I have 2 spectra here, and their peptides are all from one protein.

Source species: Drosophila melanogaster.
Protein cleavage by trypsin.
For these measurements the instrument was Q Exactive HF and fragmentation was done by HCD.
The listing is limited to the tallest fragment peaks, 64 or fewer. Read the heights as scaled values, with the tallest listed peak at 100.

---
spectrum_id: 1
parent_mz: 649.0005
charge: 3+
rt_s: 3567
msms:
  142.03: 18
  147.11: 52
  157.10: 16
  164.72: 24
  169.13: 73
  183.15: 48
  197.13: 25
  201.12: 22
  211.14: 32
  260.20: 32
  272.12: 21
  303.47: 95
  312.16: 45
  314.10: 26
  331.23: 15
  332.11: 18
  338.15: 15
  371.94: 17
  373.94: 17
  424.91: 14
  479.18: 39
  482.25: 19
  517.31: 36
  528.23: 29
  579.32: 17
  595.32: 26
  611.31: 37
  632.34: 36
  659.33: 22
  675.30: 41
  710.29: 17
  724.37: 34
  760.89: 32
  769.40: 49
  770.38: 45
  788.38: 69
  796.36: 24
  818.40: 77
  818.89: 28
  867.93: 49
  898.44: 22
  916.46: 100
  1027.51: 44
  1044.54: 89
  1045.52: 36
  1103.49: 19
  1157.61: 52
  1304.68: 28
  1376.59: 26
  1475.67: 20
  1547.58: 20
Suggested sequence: LPVDSEFIQFHDWAIK, near certain
Assigned peaks:
147.11 y_1
169.13 int PV-28
183.15 a_2
197.13 int PV
211.14 b_2
260.20 y_2
312.16 int PVD
314.10 int DSE-18
331.23 y_3
332.11 int DSE
517.31 y_4
528.23 int PVDSE
579.32 y_9^2+
611.31 y_15^3+
632.34 y_5
675.30 int PVDSEF
760.89 y_12^2+
769.40 y_6
770.38 b_7-18
788.38 b_7
818.40 y_13^2+
867.93 y_14^2+
916.46 y_7
1027.51 y_8-17
1044.54 y_8
1157.61 y_9
1304.68 y_10

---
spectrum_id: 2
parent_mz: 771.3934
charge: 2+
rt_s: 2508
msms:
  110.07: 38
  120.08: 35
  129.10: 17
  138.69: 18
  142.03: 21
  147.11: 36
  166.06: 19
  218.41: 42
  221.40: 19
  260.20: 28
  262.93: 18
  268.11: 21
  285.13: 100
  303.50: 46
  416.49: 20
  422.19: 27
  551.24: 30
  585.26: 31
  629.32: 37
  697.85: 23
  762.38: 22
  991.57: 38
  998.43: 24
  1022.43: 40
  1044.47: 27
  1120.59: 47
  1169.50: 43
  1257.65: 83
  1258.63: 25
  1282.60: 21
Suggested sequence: FHHEIENDFILK, near certain
Assigned peaks:
110.07 imm. H
120.08 imm. F
129.10 y_1-18
147.11 y_1
260.20 y_2
285.13 b_2
422.19 b_3
551.24 b_4
585.26 b_9^2+
629.32 y_10^2+
697.85 y_11^2+
762.38 precursor-18^2+
1022.43 b_8
1120.59 y_9
1169.50 b_9
1257.65 y_10
1282.60 b_10

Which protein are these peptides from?
TIP41-like protein (Dmel\CG9578, Q9W5W6).

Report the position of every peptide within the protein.
LPVDSEFIQFHDWAIK (11-26), FHHEIENDFILK (219-230).

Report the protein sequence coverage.
Of 272 residues, they cover 28 (10%).